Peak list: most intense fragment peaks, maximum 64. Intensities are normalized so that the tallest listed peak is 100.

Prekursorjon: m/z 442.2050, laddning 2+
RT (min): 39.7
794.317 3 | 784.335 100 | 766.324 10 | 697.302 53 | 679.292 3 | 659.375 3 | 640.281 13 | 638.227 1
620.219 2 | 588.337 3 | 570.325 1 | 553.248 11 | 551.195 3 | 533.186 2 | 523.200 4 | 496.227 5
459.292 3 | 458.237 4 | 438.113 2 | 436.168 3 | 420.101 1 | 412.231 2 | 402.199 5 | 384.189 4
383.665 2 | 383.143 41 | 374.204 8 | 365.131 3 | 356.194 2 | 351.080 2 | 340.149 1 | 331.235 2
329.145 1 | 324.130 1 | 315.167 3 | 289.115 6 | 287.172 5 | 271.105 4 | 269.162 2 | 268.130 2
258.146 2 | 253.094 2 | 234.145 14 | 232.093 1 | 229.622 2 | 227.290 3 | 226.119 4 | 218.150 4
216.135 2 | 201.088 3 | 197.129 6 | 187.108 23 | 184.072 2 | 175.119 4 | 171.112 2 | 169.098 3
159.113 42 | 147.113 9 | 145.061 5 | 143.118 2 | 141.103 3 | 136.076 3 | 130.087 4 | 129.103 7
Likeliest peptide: VSGSGIC(mmts)SK
Confidence: 99%
Mods: methylthio (MMTS) blocking on C7; Formula: C34H62N10O13S2; Calculated mass: 882.3939 Da; Mass error: +1.7 ppm; Intensity explained: 78%; Backbone bonds with an ion: 8 of 8; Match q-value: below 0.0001; Measured neutral mass: 882.395 Da
Fragment assignments: 129.103 [y1-H2O] | 130.087 [y1-NH3] | 143.118 [internal GI-CO] | 145.061 [internal SG] | 147.113 [y1] | 159.113 [a2] | 169.098 [b2-H2O] | 171.112 [internal GI] | 187.108 [b2] | 216.135 [a3] | 226.119 [b3-H2O] | 232.093 [internal SGS] | 234.145 [y2] | 258.146 [internal SGI] | 289.115 [internal SGSG] | 315.167 [internal GSGI] | 340.149 [y7-H2O²⁺] | 365.131 [y3-H2O] | 383.143 [y3] | 383.665 [y8-H2O²⁺] | 496.227 [y4] | 553.248 [y5] | 640.281 [y6] | 679.292 [y7-H2O] | 697.302 [y7] | 766.324 [y8-H2O] | 784.335 [y8]

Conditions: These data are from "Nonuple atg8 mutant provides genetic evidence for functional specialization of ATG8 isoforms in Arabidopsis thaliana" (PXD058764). Sample species: Arabidopsis thaliana. Enzyme used for proteolysis: trypsin. Mass spectrometer: Orbitrap Exploris 480. Fragmentation method: HCD.